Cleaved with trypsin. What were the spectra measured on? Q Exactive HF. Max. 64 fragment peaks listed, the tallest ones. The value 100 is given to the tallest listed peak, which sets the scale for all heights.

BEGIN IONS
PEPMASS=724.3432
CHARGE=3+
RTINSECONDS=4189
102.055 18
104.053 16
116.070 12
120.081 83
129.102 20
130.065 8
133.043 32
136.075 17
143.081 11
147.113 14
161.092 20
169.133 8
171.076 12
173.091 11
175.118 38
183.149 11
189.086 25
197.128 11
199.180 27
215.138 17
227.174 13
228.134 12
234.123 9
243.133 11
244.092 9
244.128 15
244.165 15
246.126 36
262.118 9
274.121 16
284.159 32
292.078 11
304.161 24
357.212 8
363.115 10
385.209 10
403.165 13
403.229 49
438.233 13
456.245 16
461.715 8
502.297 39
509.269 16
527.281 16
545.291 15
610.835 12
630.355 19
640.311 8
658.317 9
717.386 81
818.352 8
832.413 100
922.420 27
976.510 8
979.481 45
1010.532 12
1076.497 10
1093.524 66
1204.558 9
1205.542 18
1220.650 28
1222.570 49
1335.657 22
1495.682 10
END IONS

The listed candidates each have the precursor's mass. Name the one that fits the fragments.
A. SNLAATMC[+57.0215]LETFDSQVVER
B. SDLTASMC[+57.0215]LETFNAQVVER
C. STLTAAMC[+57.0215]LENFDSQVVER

Select C (STLTAAMC[+57.0215]LENFDSQVVER). Matched ions (b and y): 8 for A, 5 for B and 14 for C.

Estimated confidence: 99%
Assignments: 102.06 Imm-E; 104.05 Imm-M; 120.08 Imm-F; 133.04 Imm-C(cam); 143.08 AA internal; 161.09 a2; 171.08 b2-H2O; 173.09 TA internal; 175.12 y1; 189.09 b2; 197.13 TL-H2O internal; 215.14 TL internal; 228.13 QV internal; 234.12 NF-CO internal; 243.13 LE internal; 244.09 EN internal; 244.13 TAA internal; 246.13 C[+57.0215]L-CO internal; 262.12 NF internal; 274.12 C[+57.0215]L internal; 284.16 b3-H2O; 292.08 MC[+57.0215] internal; 304.16 y2; 357.21 LTAA internal; 363.12 AMC[+57.0215] internal; 385.21 b4-H2O; 403.17 C[+57.0215]LE internal; 403.23 y3; 456.25 b5-H2O; 502.30 y4; 527.28 b6-H2O; 545.29 b6; 630.36 y5; 658.32 b7-H2O; 717.39 y6; 818.35 b8-H2O; 832.41 y7; 979.48 y8; 1076.50 y9-NH3; 1093.52 y9; 1204.56 y10-H2O; 1205.54 y10-NH3; 1222.57 y10; 1335.66 y11; 1495.68 y12